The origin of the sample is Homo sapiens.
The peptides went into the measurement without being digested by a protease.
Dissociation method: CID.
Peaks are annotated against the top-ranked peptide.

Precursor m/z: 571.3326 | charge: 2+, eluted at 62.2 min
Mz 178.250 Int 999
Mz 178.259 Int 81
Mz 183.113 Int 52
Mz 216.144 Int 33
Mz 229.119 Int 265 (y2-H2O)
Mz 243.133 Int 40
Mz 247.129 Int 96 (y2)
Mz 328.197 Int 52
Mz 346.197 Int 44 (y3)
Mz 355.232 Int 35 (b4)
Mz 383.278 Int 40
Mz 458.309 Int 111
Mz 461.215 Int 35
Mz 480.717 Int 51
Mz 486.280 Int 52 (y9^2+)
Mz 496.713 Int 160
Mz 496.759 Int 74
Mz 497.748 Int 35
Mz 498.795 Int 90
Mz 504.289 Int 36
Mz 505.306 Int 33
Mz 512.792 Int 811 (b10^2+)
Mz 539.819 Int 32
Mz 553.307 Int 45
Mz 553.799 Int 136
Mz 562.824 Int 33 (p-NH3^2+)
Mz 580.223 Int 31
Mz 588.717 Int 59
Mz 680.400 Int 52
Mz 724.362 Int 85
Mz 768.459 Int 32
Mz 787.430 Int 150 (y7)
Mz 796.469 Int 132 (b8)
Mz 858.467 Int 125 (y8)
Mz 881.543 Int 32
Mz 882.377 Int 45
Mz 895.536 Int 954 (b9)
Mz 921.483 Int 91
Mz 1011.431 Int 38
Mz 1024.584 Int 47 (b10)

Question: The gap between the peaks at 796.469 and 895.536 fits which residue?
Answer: The step is 99.067; valine (V) has residue mass 99.068 and matches it.

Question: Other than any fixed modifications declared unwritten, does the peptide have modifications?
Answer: No, none.

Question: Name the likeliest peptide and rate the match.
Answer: GLLAGDRLVEV
Match confidence: 0.99